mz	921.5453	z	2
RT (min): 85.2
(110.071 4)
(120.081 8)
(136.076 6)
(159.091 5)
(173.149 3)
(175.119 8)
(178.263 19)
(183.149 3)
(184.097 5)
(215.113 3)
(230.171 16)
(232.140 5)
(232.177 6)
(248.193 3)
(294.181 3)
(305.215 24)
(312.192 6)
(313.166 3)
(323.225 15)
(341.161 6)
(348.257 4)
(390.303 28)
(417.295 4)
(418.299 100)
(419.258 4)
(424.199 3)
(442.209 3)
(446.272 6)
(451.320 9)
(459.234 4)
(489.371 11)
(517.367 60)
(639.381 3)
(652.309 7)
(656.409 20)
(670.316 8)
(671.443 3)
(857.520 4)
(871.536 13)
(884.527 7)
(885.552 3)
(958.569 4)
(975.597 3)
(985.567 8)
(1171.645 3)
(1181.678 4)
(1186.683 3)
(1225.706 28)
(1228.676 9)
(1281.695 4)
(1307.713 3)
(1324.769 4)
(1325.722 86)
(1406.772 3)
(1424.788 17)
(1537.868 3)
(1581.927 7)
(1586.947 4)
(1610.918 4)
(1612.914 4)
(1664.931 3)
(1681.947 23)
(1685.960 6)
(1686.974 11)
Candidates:
1. (+304.21)-LVPGWTK(+100.02)PITIGR (strong)
PTMs: a TMTpro tag on the N-terminus and succinylation on K7
Molecular formula: C80[13C]7H141N19[15N]2O22
Calculated monoisotopic mass: 1841.0736 Da
Precursor error: +1.3 ppm
Intensity explained: 64%
Bonds covered: 10 of 12
Protein match: Isocitrate dehydrogenase [NADP], mitochondrial (Idh2, P54071)
Protein positions: 160-172
Protein's organism: Mus musculus
Measured neutral mass: 1841.076 Da
Fragment assignments: 418.299 [b1]; 1325.722 [y11]; 517.367 [b2]; 390.303 [a1]; 305.215 [cleaved tag]; 656.409 [y6]; 1424.788 [y12]; 489.371 [a2]; 1228.676 [y10]; 175.119 [y1]; 985.567 [y8]; 670.316 [PGWTK(+100.02) internal]; 884.527 [y7]; 446.272 [y4]; 312.192 [PIT internal]; 341.161 [PGW internal]; 232.140 [y2]; 159.091 [Imm-W]; 857.520 [b5]; 958.569 [b6]; 1186.683 [b7]; 215.113 [y2-NH3]; 294.181 [PIT-H2O internal]; 1406.772 [y12-H2O]; 1171.645 [y9]; 671.443 [b4]; 442.209 [PGWT internal]; 639.381 [y6-NH3]; 1307.713 [y11-H2O]

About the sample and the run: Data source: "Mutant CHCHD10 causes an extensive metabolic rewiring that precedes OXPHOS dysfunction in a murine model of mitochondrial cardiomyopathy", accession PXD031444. Taxon: Mus musculus. Sample details: material: heart. Digestion was done with trypsin. Instrument used: Orbitrap Fusion Lumos. Fragmentation used: HCD.